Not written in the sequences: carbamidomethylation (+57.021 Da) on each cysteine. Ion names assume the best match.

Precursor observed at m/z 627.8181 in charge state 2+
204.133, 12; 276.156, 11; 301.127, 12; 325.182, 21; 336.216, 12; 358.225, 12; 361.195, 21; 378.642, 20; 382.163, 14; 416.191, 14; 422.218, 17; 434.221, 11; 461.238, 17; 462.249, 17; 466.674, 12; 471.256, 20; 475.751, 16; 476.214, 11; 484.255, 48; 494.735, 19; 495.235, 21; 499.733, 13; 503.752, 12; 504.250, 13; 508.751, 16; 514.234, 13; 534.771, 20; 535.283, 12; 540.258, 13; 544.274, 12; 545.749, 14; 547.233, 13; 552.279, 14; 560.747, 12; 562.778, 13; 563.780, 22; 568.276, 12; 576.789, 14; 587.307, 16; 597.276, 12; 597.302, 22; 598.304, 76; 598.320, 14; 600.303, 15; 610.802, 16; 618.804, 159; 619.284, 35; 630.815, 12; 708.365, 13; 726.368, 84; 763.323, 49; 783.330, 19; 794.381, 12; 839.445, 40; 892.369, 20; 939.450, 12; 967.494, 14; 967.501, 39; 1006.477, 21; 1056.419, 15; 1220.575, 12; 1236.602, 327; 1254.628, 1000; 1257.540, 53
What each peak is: 461.238 = y4, 598.304 = y5, 726.368 = y6, 839.445 = y7, 967.501 = y8, 484.255 = y8^2, 534.771 = y9^2, 416.191 = b3, 794.381 = b6, 618.804 = precursor-H2O^2, 1254.628 = precursor
Peptide: WTQLQHGQTR (0.99)
Modified residues: none
Explained intensity: 56%
Cleavages seen: 6 of 9
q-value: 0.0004
Protein match: GNAT-family holdfast biogenesis protein HfsK (hfsK, A0A0H3CE47)
Precursor neutral mass: 1253.622 Da

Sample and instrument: Organism: Caulobacter vibrioides NA1000. The sample: strain: NA1000; medium: PYE. Digested with trypsin. Instrument for these spectra: timsTOF Pro.